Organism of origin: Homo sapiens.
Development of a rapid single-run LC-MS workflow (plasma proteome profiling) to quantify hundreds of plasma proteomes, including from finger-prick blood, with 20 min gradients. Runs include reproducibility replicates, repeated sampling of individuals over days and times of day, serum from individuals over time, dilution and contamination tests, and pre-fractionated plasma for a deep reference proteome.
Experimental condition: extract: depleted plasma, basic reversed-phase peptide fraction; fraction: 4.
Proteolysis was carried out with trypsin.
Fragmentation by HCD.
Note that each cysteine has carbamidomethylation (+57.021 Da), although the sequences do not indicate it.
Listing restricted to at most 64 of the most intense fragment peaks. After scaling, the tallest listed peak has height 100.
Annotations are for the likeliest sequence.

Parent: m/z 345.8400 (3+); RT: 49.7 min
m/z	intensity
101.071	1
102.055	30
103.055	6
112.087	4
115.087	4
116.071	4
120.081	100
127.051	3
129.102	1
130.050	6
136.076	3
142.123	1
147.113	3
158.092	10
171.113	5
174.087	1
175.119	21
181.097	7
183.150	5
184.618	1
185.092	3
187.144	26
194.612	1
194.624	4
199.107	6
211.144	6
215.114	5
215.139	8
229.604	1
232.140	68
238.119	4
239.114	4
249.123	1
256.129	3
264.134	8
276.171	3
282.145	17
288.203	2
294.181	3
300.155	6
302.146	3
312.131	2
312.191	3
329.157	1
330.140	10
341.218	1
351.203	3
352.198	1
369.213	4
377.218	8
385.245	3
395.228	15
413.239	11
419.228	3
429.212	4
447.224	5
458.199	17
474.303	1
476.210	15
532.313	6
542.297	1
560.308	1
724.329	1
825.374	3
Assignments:
175.119 → y1+
232.140 → y2+
174.087 → y3++
476.210 → y4+
724.329 → y6+
825.374 → y7+
211.144 → b2+
312.191 → b3+
413.239 → b4+
560.308 → b5+
158.092 → y1-NH3+
215.114 → y2-NH3+
329.157 → y3-H2O+
330.140 → y3-NH3+
458.199 → y4-H2O+
229.604 → y4-H2O++
294.181 → b3-H2O+
395.228 → b4-H2O+
542.297 → b5-H2O+
183.150 → a2+
385.245 → a4+
532.313 → a5+
171.113 → internal PT-CO
181.097 → internal PT-H2O
199.107 → internal PT
249.123 → internal TF
282.145 → internal PTT-H2O
300.155 → internal PTT
447.224 → internal PTTF
102.055 → Imm-E
112.087 → Imm-R-NH3
120.081 → Imm-F
Peptide: IPTTFEN(deam)GR - very high, 99%
Modifications: deamidation on N7 | Theoretical neutral mass: 1034.5033 Da | Precursor mass error: -4.9 ppm | Cleavages seen: 7 of 8 | Protein: Apolipoprotein D (APOD, P05090) | Neutral mass: 1034.498 Da